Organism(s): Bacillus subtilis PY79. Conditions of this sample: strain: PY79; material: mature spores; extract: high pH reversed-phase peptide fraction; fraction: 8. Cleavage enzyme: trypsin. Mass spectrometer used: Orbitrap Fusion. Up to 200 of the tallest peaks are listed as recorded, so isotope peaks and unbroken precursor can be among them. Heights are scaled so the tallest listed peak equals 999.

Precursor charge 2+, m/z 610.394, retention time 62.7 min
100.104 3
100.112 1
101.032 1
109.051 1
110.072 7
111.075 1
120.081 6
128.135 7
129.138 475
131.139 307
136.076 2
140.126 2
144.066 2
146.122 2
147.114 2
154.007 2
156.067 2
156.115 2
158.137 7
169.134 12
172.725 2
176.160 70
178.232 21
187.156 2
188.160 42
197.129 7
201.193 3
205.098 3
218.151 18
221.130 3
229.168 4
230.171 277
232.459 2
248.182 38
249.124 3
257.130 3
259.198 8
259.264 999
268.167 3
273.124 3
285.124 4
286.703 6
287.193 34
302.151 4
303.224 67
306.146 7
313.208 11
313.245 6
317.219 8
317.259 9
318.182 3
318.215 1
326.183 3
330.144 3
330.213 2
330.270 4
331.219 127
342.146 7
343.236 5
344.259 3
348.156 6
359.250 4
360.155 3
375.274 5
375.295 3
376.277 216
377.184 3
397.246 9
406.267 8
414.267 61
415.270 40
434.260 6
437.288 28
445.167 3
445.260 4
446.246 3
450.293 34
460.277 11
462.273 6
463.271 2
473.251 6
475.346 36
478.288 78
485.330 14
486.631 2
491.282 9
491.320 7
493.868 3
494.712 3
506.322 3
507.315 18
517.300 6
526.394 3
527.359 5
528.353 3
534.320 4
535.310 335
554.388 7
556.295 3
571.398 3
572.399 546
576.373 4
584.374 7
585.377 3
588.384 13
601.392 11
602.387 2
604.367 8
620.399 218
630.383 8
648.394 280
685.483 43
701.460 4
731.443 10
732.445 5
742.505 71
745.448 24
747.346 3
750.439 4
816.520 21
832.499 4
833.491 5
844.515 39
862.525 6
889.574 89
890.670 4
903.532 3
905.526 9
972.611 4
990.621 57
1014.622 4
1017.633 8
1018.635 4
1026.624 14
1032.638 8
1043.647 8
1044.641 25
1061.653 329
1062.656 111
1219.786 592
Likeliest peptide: [+229.1629]-TFGLPVK[+229.1629]
Probability correct: 99%
Chemical formula: C53[13C]8H100N10[15N]2O13; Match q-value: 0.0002; Observed mass: 1218.773 Da
Ion assignments: 120.081 [imm(F)] | 128.135 [reporter ion] | 129.138 [reporter ion] | 131.139 [reporter ion] | 169.134 [int PV-CO] | 197.129 [int PV] | 205.098 [int FG] | 230.171 [intact tag] | 268.167 [int GLP] | 303.224 [a1] | 318.182 [int FGL] | 331.219 [b1] | 359.250 [y1-NH3] | 376.277 [y1] | 450.293 [a2] | 460.277 [b2-H2O] | 475.346 [y2] | 478.288 [b2] | 507.315 [a3] | 517.300 [b3-H2O] | 535.310 [b3] | 554.388 [y3-H2O] | 572.399 [y3] | 601.392 [parent-H2O++] | 620.399 [a4] | 630.383 [b4-H2O] | 648.394 [b4] | 685.483 [y4] | 742.505 [y5] | 745.448 [b5] | 816.520 [a6] | 844.515 [b6] | 889.574 [y6] | 1219.786 [parent]